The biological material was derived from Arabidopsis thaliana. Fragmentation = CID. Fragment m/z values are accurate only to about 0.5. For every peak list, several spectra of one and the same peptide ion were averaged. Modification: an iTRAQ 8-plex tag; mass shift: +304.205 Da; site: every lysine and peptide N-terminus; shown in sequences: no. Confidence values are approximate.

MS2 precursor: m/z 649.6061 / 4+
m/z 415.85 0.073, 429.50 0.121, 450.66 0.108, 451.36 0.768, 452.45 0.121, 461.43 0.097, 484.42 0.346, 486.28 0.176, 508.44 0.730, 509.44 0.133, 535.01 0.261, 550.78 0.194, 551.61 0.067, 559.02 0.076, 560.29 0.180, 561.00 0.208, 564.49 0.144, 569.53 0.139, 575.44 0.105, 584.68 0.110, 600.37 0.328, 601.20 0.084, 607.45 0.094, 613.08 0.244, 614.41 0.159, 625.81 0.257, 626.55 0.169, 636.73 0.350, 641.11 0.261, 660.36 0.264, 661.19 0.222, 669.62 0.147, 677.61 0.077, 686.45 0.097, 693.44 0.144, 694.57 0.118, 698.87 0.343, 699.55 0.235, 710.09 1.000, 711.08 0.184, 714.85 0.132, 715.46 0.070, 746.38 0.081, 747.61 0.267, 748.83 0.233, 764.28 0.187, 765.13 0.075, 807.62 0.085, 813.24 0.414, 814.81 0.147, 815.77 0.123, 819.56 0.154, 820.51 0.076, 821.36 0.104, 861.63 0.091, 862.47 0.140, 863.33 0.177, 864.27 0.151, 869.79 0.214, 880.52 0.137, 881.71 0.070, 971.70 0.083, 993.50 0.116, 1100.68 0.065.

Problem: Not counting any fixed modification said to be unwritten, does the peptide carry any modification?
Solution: Negative.

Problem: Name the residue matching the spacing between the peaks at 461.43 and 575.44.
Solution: A gap of 114.01 fits asparagine (N), residue mass 114.04.

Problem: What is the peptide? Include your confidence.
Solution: GVNPWIEVDGGVTPANAYK (99%)

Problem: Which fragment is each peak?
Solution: 451.36 [y1]; 452.45 [y1 isotope]; 461.43 [b2]; 484.42 [y6^2]; 535.01 [y7^2]; 575.44 [b3]; 600.37 [b8^2]; 613.08 [y9^2]; 614.41 [y2]; 677.61 [b10-H2O^2]; 686.45 [b10^2]; 698.87 [y11^2]; 714.85 [b11^2]; 813.24 [y13^2]; 869.79 [y14^2]; 971.70 [b6]; 1100.68 [b7]

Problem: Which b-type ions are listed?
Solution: b2, b3, b6, b7, b8, b10 and b11.

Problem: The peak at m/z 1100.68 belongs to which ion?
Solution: Ion: b7. m/z: 1100.68. Corresponds to the first 7 residues (GVNPWIE), charge 1+.